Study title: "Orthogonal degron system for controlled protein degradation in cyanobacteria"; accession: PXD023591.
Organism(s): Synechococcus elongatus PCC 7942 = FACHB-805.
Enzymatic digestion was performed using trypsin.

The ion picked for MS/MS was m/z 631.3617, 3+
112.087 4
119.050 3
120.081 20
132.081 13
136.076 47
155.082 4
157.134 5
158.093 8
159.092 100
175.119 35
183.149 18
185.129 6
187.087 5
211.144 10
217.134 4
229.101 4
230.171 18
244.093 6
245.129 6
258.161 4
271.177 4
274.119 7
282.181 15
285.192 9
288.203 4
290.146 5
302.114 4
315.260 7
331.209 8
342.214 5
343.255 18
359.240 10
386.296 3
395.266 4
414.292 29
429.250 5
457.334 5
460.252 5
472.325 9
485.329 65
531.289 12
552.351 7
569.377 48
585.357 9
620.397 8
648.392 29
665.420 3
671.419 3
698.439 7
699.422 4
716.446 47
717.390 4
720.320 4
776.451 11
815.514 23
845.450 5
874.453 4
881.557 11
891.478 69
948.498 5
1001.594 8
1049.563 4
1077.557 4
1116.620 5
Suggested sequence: [+229.1629]-LAAYQDWVFPIALR
Confidence: very high, 99%
Mods: a TMT 6/10/11-plex tag on the N-terminus; Error: +3.9 ppm; Backbone bonds with an ion: 13 of 13; From protein: Branched-chain-amino-acid aminotransferase (ilvE, Q31PG0); Protein positions: 291-304; Precursor neutral mass: 1891.063 Da; Order taken from the database: none
Assignments:
| m/z | ion |
|---|---|
| 159.092 | imm(W) |
| 891.478 | b6 |
| 485.329 | b3 |
| 569.377 | y5 |
| 136.076 | imm(Y) |
| 716.446 | y6 |
| 175.119 | y1 |
| 414.292 | b2 |
| 648.392 | b4 |
| 815.514 | y7 |
| 120.081 | imm(F) |
| 343.255 | b1 |
| 183.149 | internal PI-28 |
| 230.171 | cleaved tag |
| 282.181 | internal PIA |
| 776.451 | b5 |
| 211.144 | internal PI |
| 359.240 | y3 |
| 472.325 | y4 |
| 285.192 | y5^2 |
| 158.093 | y1-17 |
| 620.397 | a4 |
| 1001.594 | y8 |
| 315.260 | a1 |
| 274.119 | internal DW-28 |
| 552.351 | y5-17 |
| 245.129 | internal FP |
| 185.129 | internal IA |
| 244.093 | internal QD |
| 342.214 | y3-17 |
| 1116.620 | y9 |
| 457.334 | a3 |
| 429.250 | internal FPIA |
| 157.134 | internal IA-28 |
| 271.177 | y2-17 |
| 217.134 | internal FP-28 |
| 699.422 | y6-17 |
| 302.114 | internal DW |
| 288.203 | y2 |
| 1049.563 | a7 |
| 112.087 | imm(R-17) |
| 1077.557 | b7 |
| 874.453 | b6-17 |
| 395.266 | internal PIAL |
| 386.296 | a2 |